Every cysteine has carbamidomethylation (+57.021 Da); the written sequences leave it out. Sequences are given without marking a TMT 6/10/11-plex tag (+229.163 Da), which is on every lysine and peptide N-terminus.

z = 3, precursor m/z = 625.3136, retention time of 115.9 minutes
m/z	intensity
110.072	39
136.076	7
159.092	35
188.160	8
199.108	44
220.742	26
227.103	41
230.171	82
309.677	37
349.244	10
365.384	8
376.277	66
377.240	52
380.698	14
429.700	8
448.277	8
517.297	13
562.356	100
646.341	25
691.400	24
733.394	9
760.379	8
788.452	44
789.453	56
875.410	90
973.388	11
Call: FAS[Phospho]ENDLPEWK, probability 99%
PTMs: phosphorylation on S3 | Elemental formula: C77[13C]8H127N16[15N]2O27P | Calculated monoisotopic mass: 1872.9065 Da | Precursor error: +6.7 ppm | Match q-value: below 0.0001 | Order not shown by the fragments: S3-D6
Fragment ions:
| m/z | ion |
|---|---|
| 159.092 | imm W |
| 199.108 | PE-CO internal |
| 227.103 | PE internal |
| 230.171 | cleaved tag |
| 349.244 | a1+ |
| 376.277 | y1+ |
| 377.240 | b1+ |
| 448.277 | b2+ |
| 517.297 | b3-H3PO4+ |
| 562.356 | y2+ |
| 646.341 | b4-H3PO4+ |
| 691.400 | y3+ |
| 760.379 | b5-H3PO4+ |
| 788.452 | y4+ |
| 875.410 | b6-H3PO4+ |
| 973.388 | b6+ |

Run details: The sample comes from Mus musculus. Experimental condition: method: TMT labelled, phosphopeptide enrichment, LC-MS/MS. The sample was digested using trypsin. Fragment ions were generated by HCD.